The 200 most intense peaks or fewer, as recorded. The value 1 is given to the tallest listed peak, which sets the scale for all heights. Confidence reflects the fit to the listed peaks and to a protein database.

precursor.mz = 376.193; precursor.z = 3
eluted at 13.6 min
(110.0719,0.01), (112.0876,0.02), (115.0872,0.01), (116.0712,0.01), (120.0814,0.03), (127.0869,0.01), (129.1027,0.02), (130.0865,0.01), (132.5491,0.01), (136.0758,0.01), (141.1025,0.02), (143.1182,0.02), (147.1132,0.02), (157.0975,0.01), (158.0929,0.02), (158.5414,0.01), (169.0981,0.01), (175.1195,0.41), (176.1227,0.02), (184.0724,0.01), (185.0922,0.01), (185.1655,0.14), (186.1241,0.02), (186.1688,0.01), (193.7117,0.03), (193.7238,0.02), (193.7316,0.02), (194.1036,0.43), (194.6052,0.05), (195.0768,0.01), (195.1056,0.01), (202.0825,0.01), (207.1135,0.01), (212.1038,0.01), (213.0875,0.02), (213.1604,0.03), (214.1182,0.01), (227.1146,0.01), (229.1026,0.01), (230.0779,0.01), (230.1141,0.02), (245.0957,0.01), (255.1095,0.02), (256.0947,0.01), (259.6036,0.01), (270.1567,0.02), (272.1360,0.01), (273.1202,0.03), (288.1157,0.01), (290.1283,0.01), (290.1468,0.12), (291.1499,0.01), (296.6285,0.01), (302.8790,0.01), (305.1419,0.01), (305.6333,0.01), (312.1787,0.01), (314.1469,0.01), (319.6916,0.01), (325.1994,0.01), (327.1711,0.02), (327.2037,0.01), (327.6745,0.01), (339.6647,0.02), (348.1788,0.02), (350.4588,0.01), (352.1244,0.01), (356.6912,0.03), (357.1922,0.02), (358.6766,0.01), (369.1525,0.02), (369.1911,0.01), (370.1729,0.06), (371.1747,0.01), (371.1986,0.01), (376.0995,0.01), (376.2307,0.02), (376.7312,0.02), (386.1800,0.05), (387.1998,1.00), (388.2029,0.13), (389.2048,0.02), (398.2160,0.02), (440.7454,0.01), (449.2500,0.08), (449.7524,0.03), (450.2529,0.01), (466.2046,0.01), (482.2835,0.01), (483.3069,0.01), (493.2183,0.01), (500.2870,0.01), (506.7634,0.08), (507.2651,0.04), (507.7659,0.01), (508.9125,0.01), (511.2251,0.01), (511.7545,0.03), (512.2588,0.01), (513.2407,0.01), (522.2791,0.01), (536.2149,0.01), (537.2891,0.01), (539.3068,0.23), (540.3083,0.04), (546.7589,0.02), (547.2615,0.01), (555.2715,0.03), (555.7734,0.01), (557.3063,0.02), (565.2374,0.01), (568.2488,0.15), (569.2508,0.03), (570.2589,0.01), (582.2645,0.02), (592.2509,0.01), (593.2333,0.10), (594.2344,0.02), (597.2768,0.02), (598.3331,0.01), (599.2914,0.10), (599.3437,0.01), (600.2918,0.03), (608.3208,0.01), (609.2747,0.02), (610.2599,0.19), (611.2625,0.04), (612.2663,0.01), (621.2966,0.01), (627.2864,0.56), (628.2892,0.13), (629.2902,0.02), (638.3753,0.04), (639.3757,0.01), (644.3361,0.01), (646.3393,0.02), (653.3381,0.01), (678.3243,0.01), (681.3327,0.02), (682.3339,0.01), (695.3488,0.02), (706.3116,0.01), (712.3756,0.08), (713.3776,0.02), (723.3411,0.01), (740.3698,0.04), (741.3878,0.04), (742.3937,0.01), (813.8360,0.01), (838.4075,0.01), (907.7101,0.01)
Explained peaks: y1 175.1195; y2 290.1468; y3 387.1998; y3^2+ 194.1036; y4 500.2870; y5 557.3063; y6 644.3361; y7 741.3878; y7^2+ 371.1986; y8^2+ 449.2500; y9^2+ 506.7634; b2 230.0779; b3 386.1800; b6 627.2864; b6^2+ 314.1469; b7 740.3698; y1-NH3 158.0929; y2-H2O 272.1360; y2-NH3 273.1202; y3-H2O 369.1911; y3-NH3 370.1729; b3-NH3 369.1525; b4-NH3 466.2046; b6-H2O 609.2747; b6-NH3 610.2599; b6-H2O^2+ 305.1419; b6-NH3^2+ 305.6333; b7-NH3 723.3411; a2 202.0825; a6 599.2914; a7 712.3756; int(PS-CO) 157.0975; int(PS) 185.0922; int(PD) 213.0875; int(RPSG) 398.2160; imm R-NH3 112.0876; y1 isotope 176.1227; y3^2+ isotope 194.6052; y3^2+ 2nd isotope 195.1056; y2 isotope 291.1499; y3-NH3 isotope 371.1747; y3 isotope 388.2029; y3 2nd isotope 389.2048; y8^2+ isotope 449.7524; y8^2+ 2nd isotope 450.2529; y9^2+ isotope 507.2651; y9^2+ 2nd isotope 507.7659; a6 isotope 600.2918; b6-NH3 isotope 611.2625; b6-NH3 2nd isotope 612.2663; b6 isotope 628.2892; b6 2nd isotope 629.2902; a7 isotope 713.3776; y7 isotope 742.3937
Best candidate: NN[Deamidated]RPSGIPDR [highly likely] / N[Deamidated]NRPSGIPDR [less likely]
PTMs: deamidation on N2
Calculated mass: 1125.5527 Da
Explained intensity: 70%
Protein match: Immunoglobulin lambda variable 3-19 (IGLV3-19, P01714)
Residues: 70-79
Protein's organism: Homo sapiens
Neutral mass: 1125.557 Da

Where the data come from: organism=Homo sapiens. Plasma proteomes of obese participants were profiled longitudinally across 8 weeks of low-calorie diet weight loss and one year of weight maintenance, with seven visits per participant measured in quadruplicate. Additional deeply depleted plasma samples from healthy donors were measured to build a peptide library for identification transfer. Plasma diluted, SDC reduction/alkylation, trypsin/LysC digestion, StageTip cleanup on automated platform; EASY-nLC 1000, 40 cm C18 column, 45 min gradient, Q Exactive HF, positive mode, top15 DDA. Sample conditions: material: blood plasma; clinical group: obesity; extract: undepleted plasma digest. The sample was digested using trypsin. Dissociation method: HCD.